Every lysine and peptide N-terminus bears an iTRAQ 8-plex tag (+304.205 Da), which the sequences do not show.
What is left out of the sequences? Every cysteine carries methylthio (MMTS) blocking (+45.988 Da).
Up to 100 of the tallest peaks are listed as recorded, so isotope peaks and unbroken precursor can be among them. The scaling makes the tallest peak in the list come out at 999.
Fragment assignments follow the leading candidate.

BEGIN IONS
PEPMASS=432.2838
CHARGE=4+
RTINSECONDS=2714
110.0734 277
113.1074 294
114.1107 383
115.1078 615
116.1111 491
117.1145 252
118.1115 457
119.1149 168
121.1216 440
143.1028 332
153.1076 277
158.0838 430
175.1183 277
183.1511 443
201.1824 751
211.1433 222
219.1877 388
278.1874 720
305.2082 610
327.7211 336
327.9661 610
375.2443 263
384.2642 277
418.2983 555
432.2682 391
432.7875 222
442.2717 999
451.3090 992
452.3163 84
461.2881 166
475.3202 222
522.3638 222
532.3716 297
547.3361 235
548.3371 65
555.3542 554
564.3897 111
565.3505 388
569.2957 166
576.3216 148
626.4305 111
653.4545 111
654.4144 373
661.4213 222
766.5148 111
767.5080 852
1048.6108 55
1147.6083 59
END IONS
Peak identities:
y_1	451.3090
y_2	565.3505
y_4++	375.2443
b_1	442.2717
b_2	555.3542
b_3	654.4144
b_3++	327.7211
b_4	767.5080
b_4++	384.2642
y_3-NH3	661.4213
a_3	626.4305
immonium H	110.0734
reporter ion	113.1074
reporter ion	114.1107
reporter ion	115.1078
reporter ion	116.1111
reporter ion	117.1145
reporter ion	118.1115
reporter ion	119.1149
reporter ion	121.1216
y_1 M+1	452.3163
Matches: {"HLVLPIALNK": "near certain"}
Formula: C67[13C]14H140N20[15N]2O18
Monoisotopic mass: 1725.1126 Da
From protein: Integrator complex subunit 14 (INTS14, Q96SY0)
Residues: 271-280
Organism: Homo sapiens
Measured neutral mass: 1725.106 Da

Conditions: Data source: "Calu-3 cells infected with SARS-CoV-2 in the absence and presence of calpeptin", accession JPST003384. Source species: Homo sapiens. Sample details: strain: Calu-3; material: cells. The peptides result from digestion with trypsin. The mass spectrometer was TripleTOF 5600.